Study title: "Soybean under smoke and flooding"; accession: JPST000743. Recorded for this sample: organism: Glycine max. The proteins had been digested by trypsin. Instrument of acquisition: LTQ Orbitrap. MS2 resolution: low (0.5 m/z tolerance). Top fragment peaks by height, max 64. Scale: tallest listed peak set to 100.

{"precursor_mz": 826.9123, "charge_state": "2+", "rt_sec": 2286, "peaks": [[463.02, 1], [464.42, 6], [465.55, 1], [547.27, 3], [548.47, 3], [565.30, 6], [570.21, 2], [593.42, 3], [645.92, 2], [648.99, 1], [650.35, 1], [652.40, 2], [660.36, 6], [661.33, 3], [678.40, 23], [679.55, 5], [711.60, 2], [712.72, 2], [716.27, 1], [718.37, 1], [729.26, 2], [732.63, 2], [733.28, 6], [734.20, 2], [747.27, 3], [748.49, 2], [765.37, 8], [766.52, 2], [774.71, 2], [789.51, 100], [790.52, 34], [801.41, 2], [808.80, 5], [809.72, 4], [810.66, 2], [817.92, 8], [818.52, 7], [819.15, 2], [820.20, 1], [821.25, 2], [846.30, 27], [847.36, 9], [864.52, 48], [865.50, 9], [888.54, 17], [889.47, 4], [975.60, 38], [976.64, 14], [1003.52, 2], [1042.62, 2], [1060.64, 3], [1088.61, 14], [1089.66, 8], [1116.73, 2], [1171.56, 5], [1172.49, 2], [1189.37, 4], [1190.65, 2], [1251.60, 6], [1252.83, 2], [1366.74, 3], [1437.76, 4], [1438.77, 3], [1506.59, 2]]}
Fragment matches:
464.42 → y4
593.42 → y5
789.51 → y7
888.54 → y8
975.60 → y9
1088.61 → y10
1251.60 → y11
1366.74 → y12
1437.76 → y13
565.30 → b5
678.40 → b6
765.37 → b7
864.52 → b8
1060.64 → b10
547.27 → b5-H2O
660.36 → b6-H2O
1042.62 → b10-H2O
1171.56 → b11-H2O
817.92 → precursor-H2O++
465.55 → y4 isotope
679.55 → b6 isotope
766.52 → b7 isotope
790.52 → y7 isotope
865.50 → b8 isotope
889.47 → y8 isotope
976.64 → y9 isotope
1089.66 → y10 isotope
1172.49 → b11-H2O isotope
1438.77 → y13 isotope
Plausible peptides: {"SQADYISVPVEGPYK": 0.99}
Modifications: none; Calculated mass: 1651.8094 Da; Neutral mass: 1651.810 Da; Residues whose order the peaks leave open: S1-Q2, P9-V10, G12-K15